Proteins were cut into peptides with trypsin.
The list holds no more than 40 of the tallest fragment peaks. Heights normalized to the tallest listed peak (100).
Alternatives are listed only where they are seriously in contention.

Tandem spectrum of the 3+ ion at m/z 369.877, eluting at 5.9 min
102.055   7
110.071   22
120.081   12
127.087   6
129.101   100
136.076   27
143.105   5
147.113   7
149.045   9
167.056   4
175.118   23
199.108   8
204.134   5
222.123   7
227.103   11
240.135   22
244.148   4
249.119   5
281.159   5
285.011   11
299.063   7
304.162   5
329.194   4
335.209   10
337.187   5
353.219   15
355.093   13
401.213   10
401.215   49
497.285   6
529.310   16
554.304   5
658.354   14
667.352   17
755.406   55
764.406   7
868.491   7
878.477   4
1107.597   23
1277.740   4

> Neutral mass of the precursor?
By the relation M = (m/z − 1.00728) × 3, M is 1106.609 Da.

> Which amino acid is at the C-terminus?
Arginine (R)

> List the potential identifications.
[Gln->pyro-Glu]-QKLPEKPER, probability 0.99

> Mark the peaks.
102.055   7 Imm-E
110.071   22 none
120.081   12 none
127.087   6 none
129.101   100 none
136.076   27 none
143.105   5 none
147.113   7 none
149.045   9 none
167.056   4 none
175.118   23 y1
199.108   8 none
204.134   5 none
222.123   7 b2-H2O
227.103   11 none
240.135   22 b2
244.148   4 none
249.119   5 none
281.159   5 b5-H2O++
285.011   11 none
299.063   7 none
304.162   5 y2
329.194   4 none
335.209   10 b3-H2O
337.187   5 none
353.219   15 b3
355.093   13 none
401.213   10 none
401.215   49 y3
497.285   6 none
529.310   16 y4
554.304   5 none
658.354   14 y5
667.352   17 none
755.406   55 y6
764.406   7 none
868.491   7 y7
878.477   4 none
1107.597   23 none
1277.740   4 none